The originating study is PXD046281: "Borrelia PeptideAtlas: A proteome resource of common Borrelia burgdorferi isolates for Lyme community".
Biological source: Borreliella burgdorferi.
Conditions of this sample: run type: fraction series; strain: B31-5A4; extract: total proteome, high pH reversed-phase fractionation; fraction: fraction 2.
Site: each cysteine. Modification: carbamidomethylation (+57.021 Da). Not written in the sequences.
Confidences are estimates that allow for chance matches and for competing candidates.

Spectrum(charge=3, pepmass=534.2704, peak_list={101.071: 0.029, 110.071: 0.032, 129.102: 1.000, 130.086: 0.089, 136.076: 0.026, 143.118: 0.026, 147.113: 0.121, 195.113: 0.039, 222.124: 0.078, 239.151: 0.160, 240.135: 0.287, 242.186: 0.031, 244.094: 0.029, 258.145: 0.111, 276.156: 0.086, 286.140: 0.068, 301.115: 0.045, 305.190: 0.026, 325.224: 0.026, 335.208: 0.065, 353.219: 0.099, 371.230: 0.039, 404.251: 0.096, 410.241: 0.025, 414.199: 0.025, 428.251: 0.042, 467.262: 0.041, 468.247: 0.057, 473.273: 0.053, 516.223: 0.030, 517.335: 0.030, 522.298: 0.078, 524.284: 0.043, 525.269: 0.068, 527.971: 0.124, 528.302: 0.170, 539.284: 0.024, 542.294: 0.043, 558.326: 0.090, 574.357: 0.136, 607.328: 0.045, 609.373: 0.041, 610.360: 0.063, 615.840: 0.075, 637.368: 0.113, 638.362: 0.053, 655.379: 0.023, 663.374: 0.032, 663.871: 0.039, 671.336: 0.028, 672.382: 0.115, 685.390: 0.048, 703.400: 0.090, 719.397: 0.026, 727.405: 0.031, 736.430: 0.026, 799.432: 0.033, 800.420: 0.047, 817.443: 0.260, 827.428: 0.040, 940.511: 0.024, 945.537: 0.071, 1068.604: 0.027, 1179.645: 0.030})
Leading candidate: unidentified
Precursor neutral mass: 1599.789 Da